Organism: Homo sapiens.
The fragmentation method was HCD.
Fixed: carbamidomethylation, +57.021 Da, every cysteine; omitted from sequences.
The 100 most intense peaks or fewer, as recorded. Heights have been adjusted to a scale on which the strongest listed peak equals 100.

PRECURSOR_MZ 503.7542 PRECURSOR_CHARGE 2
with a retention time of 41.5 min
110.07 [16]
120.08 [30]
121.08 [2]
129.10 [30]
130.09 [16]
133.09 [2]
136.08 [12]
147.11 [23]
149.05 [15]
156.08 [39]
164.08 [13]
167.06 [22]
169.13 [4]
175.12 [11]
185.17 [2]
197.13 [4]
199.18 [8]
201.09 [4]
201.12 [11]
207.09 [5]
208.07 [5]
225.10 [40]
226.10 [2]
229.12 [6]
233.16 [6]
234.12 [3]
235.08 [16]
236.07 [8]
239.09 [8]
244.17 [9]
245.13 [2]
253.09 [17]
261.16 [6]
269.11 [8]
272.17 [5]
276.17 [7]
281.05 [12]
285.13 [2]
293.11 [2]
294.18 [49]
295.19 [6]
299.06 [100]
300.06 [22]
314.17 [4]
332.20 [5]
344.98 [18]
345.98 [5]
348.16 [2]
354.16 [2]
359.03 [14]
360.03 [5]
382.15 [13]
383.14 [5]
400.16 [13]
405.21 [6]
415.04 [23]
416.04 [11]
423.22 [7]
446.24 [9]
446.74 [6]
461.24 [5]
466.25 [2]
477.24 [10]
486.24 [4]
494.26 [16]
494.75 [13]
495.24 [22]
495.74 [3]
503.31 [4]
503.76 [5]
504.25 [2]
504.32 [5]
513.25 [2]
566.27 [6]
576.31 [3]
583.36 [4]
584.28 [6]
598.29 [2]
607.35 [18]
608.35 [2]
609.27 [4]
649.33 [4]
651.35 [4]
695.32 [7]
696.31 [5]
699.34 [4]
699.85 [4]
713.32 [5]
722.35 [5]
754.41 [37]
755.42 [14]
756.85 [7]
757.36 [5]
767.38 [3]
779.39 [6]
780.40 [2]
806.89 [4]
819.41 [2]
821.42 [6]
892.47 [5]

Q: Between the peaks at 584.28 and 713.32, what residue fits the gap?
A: Gap 129.04: glutamate (E), residue mass 129.04.

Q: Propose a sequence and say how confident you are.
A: N[+0.9840]HFIAEFK
P(correct): 0.99

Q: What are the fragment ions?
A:
* 110.07 = immonium H
* 120.08 = immonium F
* 121.08 = immonium F 13C
* 129.10 = y1-H2O
* 130.09 = y1-NH3
* 147.11 = y1
* 201.09 = int AE
* 225.10 = a2
* 226.10 = a2 13C
* 233.16 = int FI-CO
* 235.08 = b2-H2O
* 236.07 = b2-NH3
* 253.09 = b2
* 261.16 = int FI
* 276.17 = y2-H2O
* 285.13 = int HF
* 294.18 = y2
* 295.19 = y2 13C
* 314.17 = int IAE
* 332.20 = int FIA
* 348.16 = int AEF
* 382.15 = b3-H2O
* 383.14 = b3-NH3
* 400.16 = b3
* 405.21 = y3-H2O
* 423.22 = y3
* 446.24 = y7++
* 446.74 = y7++ 13C
* 461.24 = int FIAE
* 494.26 = y4
* 494.75 = prec-H2O++
* 495.24 = prec-NH3++
* 503.76 = prec++
* 504.25 = prec++ 13C
* 513.25 = b4
* 566.27 = b5-H2O
* 584.28 = b5
* 607.35 = y5
* 608.35 = y5 13C
* 695.32 = b6-H2O
* 696.31 = b6-H2O 13C
* 713.32 = b6
* 754.41 = y6
* 755.42 = y6 13C